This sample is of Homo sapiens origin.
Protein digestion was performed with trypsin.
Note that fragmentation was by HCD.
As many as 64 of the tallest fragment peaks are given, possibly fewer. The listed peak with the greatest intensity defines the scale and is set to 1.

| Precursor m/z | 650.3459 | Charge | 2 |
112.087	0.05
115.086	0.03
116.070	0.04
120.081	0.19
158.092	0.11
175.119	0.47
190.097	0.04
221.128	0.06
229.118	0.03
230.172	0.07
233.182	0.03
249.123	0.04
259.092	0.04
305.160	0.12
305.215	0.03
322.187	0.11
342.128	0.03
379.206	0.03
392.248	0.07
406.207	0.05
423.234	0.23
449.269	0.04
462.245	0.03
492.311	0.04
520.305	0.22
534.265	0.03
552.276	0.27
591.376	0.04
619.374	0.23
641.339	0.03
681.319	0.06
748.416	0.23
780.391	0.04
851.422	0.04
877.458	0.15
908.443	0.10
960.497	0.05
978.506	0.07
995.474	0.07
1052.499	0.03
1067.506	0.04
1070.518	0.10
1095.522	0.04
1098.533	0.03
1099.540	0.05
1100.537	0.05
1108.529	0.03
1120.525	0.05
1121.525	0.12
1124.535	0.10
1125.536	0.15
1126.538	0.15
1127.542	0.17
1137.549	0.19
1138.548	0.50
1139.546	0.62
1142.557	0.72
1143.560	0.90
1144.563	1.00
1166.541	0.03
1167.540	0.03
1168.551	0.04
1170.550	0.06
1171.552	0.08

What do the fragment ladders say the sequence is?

The precursor has m/z 650.3459 and charge 2+, which gives a neutral mass of 1298.677 Da.

Beginning at water plus a proton (19.018), read the y ions from the C-terminus:
y1 175.119: +156.101 = R
y2 322.187: +147.068 = F
y3 423.234: +101.047 = T
y4 552.276: +129.042 = E
y5 681.319: +129.043 = E
y6 780.391: +99.072 = V
y7 851.422: +71.031 = A
y8 908.443: +57.021 = G
Interval from the last y ion to the full peptide (MH+): 391.24 = S with the terminal +304.21

From a start of one proton (1.007), the b ions read from the N-terminal end:
b1 392.248: +391.241 = S with the terminal +304.21
b2 449.269: +57.021 = G
b3 520.305: +71.036 = A
b4 619.374: +99.069 = V
b5 748.416: +129.042 = E
b6 877.458: +129.042 = E
b7 978.506: +101.048 = T
Step from the final b ion to the whole peptide (MH+ - H2O): 303.17 = possibly F + R (order not shown)

The peptide (+304.21)-SGAVEETFR is the match, with a theoretical mass of 1298.679 Da.

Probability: 0.99
Fragment ions: 112.09 -> imm R-NH3; 120.08 -> imm F; 158.09 -> y1-NH3; 175.12 -> y1; 305.16 -> y2-NH3; 305.22 -> cleaved tag; 322.19 -> y2; 392.25 -> b1; 406.21 -> y3-NH3; 423.23 -> y3; 449.27 -> b2; 492.31 -> a3; 520.31 -> b3; 534.27 -> y4-H2O; 552.28 -> y4; 591.38 -> a4; 619.37 -> b4; 641.34 -> precursor-H2O 2+; 681.32 -> y5; 748.42 -> b5; 780.39 -> y6; 851.42 -> y7; 877.46 -> b6; 908.44 -> y8; 960.50 -> b7-H2O; 978.51 -> b7